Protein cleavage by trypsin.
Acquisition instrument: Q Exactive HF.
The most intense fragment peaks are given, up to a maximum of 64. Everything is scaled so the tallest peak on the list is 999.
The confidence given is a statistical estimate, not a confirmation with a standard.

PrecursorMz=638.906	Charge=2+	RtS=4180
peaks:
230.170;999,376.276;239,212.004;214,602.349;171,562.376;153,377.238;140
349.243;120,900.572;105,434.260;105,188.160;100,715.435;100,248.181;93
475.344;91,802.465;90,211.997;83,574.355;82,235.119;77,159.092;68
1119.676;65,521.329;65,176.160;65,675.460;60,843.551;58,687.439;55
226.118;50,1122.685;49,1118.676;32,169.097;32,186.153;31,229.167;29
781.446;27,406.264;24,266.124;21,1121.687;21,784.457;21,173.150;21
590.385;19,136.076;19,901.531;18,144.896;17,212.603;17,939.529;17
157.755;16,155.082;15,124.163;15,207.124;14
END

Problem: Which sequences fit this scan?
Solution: [TMT6plex]-FGPALSVK[TMT6plex]
Est. probability: 99%

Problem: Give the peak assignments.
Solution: 226.118 GPA internal; 230.170 whole tag; 349.243 a_1; 376.276 y_1; 377.238 b_1; 406.264 a_2; 434.260 b_2; 475.344 y_2; 562.376 y_3; 574.355 a_4; 602.349 b_4; 675.460 y_4; 687.439 a_5; 715.435 b_5; 784.457 b_6-H2O; 802.465 b_6; 843.551 y_6; 900.572 y_7; 901.531 b_7

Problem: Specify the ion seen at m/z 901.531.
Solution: m/z 901.531 is assigned as b_7, that is, the first 7 residues (FGPALSV), charge 1+.

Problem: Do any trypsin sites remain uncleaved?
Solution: No, none.

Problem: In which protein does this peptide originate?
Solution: Polyadenylate-binding protein 1 (Pabpc1, P29341), residues 214 to 221 (not unique: other genes encoding it, 1).